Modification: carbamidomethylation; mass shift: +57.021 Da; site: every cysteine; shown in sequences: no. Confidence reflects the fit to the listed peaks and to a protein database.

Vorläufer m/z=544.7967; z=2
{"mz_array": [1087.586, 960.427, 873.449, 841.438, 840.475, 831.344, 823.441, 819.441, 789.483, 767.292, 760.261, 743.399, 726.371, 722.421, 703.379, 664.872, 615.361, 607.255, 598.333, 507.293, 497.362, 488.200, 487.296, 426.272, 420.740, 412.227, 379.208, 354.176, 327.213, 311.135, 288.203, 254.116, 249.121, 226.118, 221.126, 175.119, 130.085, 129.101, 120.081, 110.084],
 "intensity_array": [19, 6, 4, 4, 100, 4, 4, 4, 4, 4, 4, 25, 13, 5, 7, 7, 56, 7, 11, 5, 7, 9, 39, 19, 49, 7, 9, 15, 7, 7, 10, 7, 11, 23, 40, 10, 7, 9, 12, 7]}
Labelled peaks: y1 175.12 | y2 288.20 | y5 487.30 | y6 615.36 | y8 840.48 | y8^2 420.74 | b2 249.12 | y6-17 598.33 | y8-17 823.44 | y8-17^2 412.23 | a2 221.13 | internal PQ 226.12 | internal PQQ 354.18 | imm. F 120.08
Sequence: TFPQQAGAIR
ID confidence: 0.99
Modifications: none; Formula: C48H77N15O14; Monoisotopic mass: 1087.5774 Da; Precursor mass error: +1.3 ppm; Share of listed intensity explained: 65%; Backbone bonds with an ion: 5 of 9; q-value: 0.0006; Order not fixed by the main ion series: T1-F2, P3-Q4, A6-A8

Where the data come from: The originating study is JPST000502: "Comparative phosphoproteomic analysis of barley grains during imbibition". Experimental condition: organism: Hordeum vulgare; strain: Golden Promise; material: embryo; extract: phosphopeptide enrichment (HAMMOC, titania). Enzyme: trypsin. MS used: TripleTOF 5600.